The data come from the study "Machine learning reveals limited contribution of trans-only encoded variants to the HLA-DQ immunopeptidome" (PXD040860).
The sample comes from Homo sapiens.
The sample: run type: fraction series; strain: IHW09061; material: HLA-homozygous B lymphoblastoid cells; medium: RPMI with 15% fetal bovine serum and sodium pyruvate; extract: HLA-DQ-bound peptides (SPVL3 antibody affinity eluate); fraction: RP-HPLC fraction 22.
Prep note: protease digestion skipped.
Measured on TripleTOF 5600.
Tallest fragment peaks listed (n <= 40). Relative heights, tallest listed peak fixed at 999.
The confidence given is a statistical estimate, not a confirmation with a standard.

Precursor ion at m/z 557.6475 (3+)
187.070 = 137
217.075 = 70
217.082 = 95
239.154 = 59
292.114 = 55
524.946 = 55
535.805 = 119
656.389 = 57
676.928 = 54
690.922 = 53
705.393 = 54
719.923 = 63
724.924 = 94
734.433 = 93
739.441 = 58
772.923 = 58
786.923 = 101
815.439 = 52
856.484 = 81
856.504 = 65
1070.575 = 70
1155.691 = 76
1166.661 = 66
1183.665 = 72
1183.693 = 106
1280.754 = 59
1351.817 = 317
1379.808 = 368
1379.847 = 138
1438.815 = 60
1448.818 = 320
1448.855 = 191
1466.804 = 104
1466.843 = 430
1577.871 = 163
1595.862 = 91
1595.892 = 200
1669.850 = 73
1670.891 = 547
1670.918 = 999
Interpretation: RKVNWMVRLPVSEG (confidence 0.99)
Modifications: none | Elemental formula: C74H123N23O19S | Monoisotopic mass: 1669.9086 Da | Precursor mass error: +7.2 ppm | Matched intensity: 61% | Protein: Lysosomal alpha-mannosidase (MAN2B1, O00754) | Order not shown by the fragments: R1-M6, V7-R8
Fragment annotation: y3 (292.114), y8 (856.484), b6 (815.439), b8(2+) (535.805), b9 (1183.693), b10 (1280.754), b11 (1379.808), b12 (1466.843), b13 (1595.892), y2-H2O (187.070), b9-NH3 (1166.661), b12-H2O (1448.818), b12-H2O(2+) (724.924), b13-H2O (1577.871), a9 (1155.691), a11 (1351.817), p (1670.918)